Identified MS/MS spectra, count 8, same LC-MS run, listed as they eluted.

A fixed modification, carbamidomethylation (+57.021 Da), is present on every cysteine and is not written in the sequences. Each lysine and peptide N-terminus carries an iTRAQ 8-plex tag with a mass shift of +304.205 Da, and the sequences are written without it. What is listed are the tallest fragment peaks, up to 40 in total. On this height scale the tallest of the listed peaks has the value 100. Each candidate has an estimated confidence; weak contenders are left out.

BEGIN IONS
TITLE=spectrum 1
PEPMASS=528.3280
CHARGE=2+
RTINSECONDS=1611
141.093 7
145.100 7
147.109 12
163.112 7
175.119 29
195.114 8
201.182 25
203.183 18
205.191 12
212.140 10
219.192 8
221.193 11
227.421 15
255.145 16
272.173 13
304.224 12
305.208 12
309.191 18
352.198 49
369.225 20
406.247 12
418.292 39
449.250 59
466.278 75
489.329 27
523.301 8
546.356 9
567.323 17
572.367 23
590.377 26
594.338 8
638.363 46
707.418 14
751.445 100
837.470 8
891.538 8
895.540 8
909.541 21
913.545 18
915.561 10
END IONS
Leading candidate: LATPPPR
Assignment confidence: 0.99
Modifications: only the fixed ones; Elemental formula: C41[13C]7H82N13[15N]O12; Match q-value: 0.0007
Identified fragments:
175.119 y1
195.114 int(PP)
255.145 y2-NH3
272.173 y2
352.198 y3-NH3
369.225 y3
418.292 b1
449.250 y4-NH3
466.278 y4
489.329 b2
567.323 y5
572.367 b3-H2O
590.377 b3
638.363 y6

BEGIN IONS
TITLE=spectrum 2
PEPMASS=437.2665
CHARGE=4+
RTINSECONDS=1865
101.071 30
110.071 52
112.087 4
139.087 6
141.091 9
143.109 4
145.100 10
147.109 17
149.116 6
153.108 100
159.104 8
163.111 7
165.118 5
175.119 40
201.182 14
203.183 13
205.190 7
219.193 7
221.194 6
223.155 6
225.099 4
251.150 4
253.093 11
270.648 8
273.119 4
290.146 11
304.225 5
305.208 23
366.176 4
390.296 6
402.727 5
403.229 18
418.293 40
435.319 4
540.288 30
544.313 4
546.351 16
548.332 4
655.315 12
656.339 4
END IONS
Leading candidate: IQLKDHIDR
Assignment confidence: 0.99
Modifications: only the fixed ones; Elemental formula: C63[13C]14H132N22[15N]2O21; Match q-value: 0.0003
Identified fragments:
101.071 imm(Q)
110.071 imm(H)
112.087 imm(R-NH3)
175.119 y1
223.155 int(HI-CO)
225.099 int(DH-CO)
251.150 int(HI)
253.093 int(DH)
270.648 y4 2+
273.119 y2-NH3
290.146 y2
366.176 int(DHI)
403.229 y3
418.293 b1
540.288 y4
544.313 y6 2+
546.351 b2
548.332 int(KD)
655.315 y5

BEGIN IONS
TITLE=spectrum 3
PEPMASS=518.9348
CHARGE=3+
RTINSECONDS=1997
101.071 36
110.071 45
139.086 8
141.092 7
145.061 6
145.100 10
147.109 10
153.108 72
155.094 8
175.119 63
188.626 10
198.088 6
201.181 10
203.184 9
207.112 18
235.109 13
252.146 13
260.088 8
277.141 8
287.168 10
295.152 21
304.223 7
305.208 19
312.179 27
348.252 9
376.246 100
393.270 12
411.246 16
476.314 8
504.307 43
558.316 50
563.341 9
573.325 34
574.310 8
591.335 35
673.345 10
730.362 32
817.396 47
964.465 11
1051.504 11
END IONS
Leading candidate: AQSFSGDFVHR
Assignment confidence: 0.99
Modifications: only the fixed ones; Elemental formula: C62[13C]7H103N20[15N]O20; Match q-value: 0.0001
Identified fragments:
101.071 imm(Q)
110.071 imm(H)
145.061 int(SG)
175.119 y1
207.112 int(SF-CO)
235.109 int(SF)
260.088 int(SGD)
295.152 y2-NH3
312.179 y2
348.252 a1
376.246 b1
411.246 y3
476.314 a2
504.307 b2
558.316 y4
563.341 a3
573.325 b3-H2O
574.310 b3-NH3
591.335 b3
673.345 y5
730.362 y6
817.396 y7
964.465 y8
1051.504 y9

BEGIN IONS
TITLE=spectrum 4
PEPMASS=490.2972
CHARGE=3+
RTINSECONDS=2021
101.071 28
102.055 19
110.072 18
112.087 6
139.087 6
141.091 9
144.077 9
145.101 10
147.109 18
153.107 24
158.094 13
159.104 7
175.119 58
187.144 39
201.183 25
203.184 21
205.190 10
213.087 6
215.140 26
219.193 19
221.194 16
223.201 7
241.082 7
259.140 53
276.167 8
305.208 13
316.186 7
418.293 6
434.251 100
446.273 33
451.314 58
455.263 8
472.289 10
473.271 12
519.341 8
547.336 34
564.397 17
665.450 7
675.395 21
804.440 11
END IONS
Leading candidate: ELQETLK
Assignment confidence: 0.99
Modifications: only the fixed ones; Elemental formula: C51[13C]14H113N15[15N]2O20; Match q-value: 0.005
Identified fragments:
101.071 imm(Q)
102.055 imm(E)
305.208 tag ion
434.251 b1
451.314 y1
519.341 a2
547.336 b2
564.397 y2
665.450 y3
675.395 b3
804.440 b4

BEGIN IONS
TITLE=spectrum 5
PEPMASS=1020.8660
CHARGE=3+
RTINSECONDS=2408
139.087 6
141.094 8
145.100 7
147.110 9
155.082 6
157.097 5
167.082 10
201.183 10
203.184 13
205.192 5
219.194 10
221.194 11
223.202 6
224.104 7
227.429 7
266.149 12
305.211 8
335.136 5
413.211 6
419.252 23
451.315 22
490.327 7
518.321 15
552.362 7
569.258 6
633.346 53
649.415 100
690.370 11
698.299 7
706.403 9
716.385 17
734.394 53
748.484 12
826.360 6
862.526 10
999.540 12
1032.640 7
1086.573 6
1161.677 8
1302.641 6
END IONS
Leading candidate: NVDTPPASSEEQGPSVEGLNVPTK
Assignment confidence: 0.99
Modifications: only the fixed ones; Elemental formula: C117[13C]14H214N34[15N]2O47; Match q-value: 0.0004
Identified fragments:
155.082 int(GP)
266.149 int(PPA)
305.211 tag ion
419.252 b1
451.315 y1
490.327 a2
518.321 b2
552.362 y2
633.346 b3
649.415 y3
706.403 a4
716.385 b4-H2O
734.394 b4
748.484 y4
862.526 y5
999.540 b7
1032.640 y7
1086.573 b8
1161.677 y8
1302.641 b10

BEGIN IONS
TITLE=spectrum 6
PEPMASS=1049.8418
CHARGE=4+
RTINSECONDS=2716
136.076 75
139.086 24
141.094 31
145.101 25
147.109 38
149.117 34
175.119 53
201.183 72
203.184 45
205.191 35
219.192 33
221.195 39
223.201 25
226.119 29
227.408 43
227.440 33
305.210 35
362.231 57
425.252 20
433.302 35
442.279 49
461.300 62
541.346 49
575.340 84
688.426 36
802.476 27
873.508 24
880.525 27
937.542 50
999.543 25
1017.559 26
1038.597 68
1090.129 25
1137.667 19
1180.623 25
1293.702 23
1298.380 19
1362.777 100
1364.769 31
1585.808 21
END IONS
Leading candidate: GVNIGGAGSYIYEKPSAEKPQVTGPIEVPVAR
Assignment confidence: 0.99
Modifications: only the fixed ones; Elemental formula: C168[13C]21H307N48[15N]3O55; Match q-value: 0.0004
Identified fragments:
136.076 imm(Y)
175.119 y1
226.119 int(PQ)
305.210 tag ion
362.231 b1
425.252 y4-NH3
433.302 a2
442.279 y4
461.300 b2
541.346 y5
575.340 b3
688.426 b4
802.476 b6
873.508 b7
880.525 y8
937.542 y9
999.543 b9-H2O
1017.559 b9
1038.597 y10
1090.129 y18 2+
1137.667 y11
1180.623 b10
1293.702 b11
1362.777 y13
1585.808 b13

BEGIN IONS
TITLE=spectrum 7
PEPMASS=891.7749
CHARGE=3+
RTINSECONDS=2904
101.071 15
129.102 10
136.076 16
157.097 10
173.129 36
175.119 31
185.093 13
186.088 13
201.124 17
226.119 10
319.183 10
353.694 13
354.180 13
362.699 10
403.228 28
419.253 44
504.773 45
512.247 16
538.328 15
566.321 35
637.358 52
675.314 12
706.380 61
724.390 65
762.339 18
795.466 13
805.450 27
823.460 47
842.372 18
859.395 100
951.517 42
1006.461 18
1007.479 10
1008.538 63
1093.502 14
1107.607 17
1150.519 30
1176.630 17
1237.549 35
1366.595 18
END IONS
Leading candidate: NFASVQGVSLESGSFPSYSSYR
Assignment confidence: 0.99
Modifications: only the fixed ones; Elemental formula: C112[13C]7H177N30[15N]O39; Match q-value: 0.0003
Identified fragments:
101.071 imm(Q)
129.102 int(GV-CO)
136.076 imm(Y)
157.097 int(GV)
173.129 int(SL-CO)
175.119 y1
185.093 int(PS)
186.088 int(QG)
201.124 int(SL)
419.253 b1
512.247 y4
538.328 a2
566.321 b2
637.358 b3
675.314 y5
706.380 b4-H2O
724.390 b4
762.339 y6
795.466 a5
805.450 b5-H2O
823.460 b5
842.372 y7-NH3
859.395 y7
951.517 b6
1006.461 y8
1008.538 b7
1093.502 y9
1107.607 b8
1150.519 y10
1176.630 b9-H2O
1237.549 y11
1366.595 y12

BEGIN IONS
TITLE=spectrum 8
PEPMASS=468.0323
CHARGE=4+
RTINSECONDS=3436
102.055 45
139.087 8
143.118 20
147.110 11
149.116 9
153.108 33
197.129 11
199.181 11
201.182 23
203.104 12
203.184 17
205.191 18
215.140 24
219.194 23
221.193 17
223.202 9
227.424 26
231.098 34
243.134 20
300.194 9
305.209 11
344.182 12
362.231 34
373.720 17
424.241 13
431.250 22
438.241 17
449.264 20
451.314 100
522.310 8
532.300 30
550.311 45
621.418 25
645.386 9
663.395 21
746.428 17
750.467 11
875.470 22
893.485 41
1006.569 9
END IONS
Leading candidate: GSTLTEILEGLK
Assignment confidence: 0.99
Modifications: only the fixed ones; Elemental formula: C69[13C]14H145N19[15N]2O26; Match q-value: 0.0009
Identified fragments:
102.055 imm(E)
197.129 int(TL-H2O)
203.104 int(TE-CO)
215.140 int(TL)
231.098 int(TE)
243.134 int(EI)
305.209 tag ion
344.182 int(LTE)
362.231 b1
431.250 b2-H2O
449.264 b2
451.314 y1
522.310 a3
532.300 b3-H2O
550.311 b3
621.418 y3
645.386 b4-H2O
663.395 b4
746.428 b5-H2O
750.467 y4
875.470 b6-H2O
893.485 b6
1006.569 b7

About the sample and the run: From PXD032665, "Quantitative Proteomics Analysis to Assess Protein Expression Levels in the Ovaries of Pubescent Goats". Organism(s): Capra hircus. The study compares ovarian protein abundance between prepubertal and pubertal goats of an indigenous breed to find proteins linked to puberty onset. Left ovaries from three prepubertal and three pubertal goats were labelled with iTRAQ, pooled and analysed together by LC-MS/MS. Sample details: strain: Anhui white goat; material: ovary; itraq mix: prepubertal and pubertal ovaries. The peptides come from proteins digested with trypsin. Which instrument? Q Exactive HF.